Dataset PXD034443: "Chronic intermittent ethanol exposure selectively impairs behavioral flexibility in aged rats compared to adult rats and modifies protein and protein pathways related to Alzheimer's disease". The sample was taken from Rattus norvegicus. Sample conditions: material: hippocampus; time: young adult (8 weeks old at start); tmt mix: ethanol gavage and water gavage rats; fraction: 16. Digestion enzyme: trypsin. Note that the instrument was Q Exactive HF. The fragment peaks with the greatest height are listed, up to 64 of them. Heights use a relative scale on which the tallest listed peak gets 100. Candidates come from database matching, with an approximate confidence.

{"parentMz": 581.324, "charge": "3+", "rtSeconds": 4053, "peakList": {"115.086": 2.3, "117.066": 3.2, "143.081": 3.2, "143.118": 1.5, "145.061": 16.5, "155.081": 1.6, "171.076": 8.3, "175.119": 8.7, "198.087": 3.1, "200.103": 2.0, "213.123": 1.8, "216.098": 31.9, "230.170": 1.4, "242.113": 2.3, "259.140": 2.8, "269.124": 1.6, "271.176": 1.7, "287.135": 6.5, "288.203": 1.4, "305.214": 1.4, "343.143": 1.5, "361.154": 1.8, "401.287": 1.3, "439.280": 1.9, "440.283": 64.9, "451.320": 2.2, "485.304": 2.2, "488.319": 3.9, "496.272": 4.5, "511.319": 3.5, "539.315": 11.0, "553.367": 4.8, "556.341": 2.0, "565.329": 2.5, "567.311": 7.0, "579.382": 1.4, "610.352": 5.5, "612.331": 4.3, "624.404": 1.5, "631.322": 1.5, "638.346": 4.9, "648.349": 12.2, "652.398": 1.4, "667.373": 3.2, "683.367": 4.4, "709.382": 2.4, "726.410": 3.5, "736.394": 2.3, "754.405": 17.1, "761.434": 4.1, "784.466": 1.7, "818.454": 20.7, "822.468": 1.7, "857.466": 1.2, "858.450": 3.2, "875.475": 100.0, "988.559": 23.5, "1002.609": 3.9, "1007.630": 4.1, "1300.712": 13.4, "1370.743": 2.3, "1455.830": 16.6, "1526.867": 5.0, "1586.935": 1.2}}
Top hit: [TMTpro]-SGAAYIGGIC[Carbamidomethyl]SLLR [98%]
Intensity explained: 47%
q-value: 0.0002
Order not fixed by the main ion series: S1-Y5
Marked peaks: 115.086 is internal AA-CO, 143.081 is internal AA, 175.119 is y1, 200.103 is internal GAA, 271.176 is y2-NH3, 288.203 is y2, 305.214 is intact tag, 343.143 is internal IC[Carbamidomethyl]S-H2O, 361.154 is internal IC[Carbamidomethyl]S, 401.287 is y3, 488.319 is y4, 567.311 is y10-H2O++, 631.322 is y5-NH3, 638.346 is y12-H2O++, 648.349 is y5, 726.410 is a5, 736.394 is b5-H2O, 754.405 is b5, 761.434 is y6, 818.454 is y7, 857.466 is y8-H2O, 858.450 is y8-NH3, 875.475 is y8, 988.559 is y9